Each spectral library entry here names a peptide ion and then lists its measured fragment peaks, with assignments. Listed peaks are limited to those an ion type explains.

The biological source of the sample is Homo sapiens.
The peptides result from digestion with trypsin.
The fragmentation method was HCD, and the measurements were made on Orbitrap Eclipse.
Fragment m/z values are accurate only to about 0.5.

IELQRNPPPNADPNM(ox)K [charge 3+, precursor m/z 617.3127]
{754.5, 100} = b6
{505.3, 75} = y4
{902.4, 59} = y8
{1045.6, 58} = b9
{1046.6, 46} = b9 iso1
{804.4, 38} = y14 2+
{243.2, 32} = b2
{755.4, 31} = b6 iso1
{377.9, 26} = b6 2+
{215.2, 26} = a2
{999.4, 25} = y9
{903.4, 23} = y8 iso1
{506.3, 21} = y4 iso1
{500.2, 17} = y9 2+
{426.2, 17} = b7 2+
{474.7, 13} = b8 2+
{868.9, 12} = y15 2+
{1000.5, 12} = y9 iso1
{737.5, 11} = b6-NH3
{640.4, 11} = b5
{691.3, 11} = y6
{851.5, 10} = b7
{488.2, 10} = y4-NH3
Assignment confidence: confident

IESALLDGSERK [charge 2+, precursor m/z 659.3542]
{1075.6, 100} = y10
{804.4, 77} = y7
{691.4, 59} = y6
{576.3, 48} = y5
{1076.6, 44} = y10 iso1
{917.5, 43} = y8
{805.4, 40} = y7 iso1
{538.2, 37} = y10 2+
{215.2, 36} = a2
{243.1, 31} = b2
{383.3, 25} = b4-H2O
{401.2, 24} = b4
{602.9, 24} = y11 2+
{918.5, 22} = y8 iso1
{577.2, 18} = y5 iso1
{692.3, 18} = y6 iso1
{988.5, 18} = y9
{330.2, 16} = b3
{514.2, 16} = b5
{1204.6, 15} = y11
{989.6, 13} = y9 iso1
{650.3, 10} = p-H2O 2+
{1205.5, 10} = y11 iso1
{627.2, 9} = b6
{496.2, 8} = b5-H2O
{312.1, 8} = b3-H2O
{147.1, 8} = y1
{674.3, 8} = y6-NH3
{1186.5, 8} = y11-H2O
{303.2, 8} = y2
{402.2, 7} = b4 iso1
{599.3, 6} = a6
{1057.5, 6} = y10-H2O
{373.2, 6} = a4
{519.3, 6} = y4
{786.3, 6} = y7-H2O
{432.2, 5} = y3
Assignment confidence: confident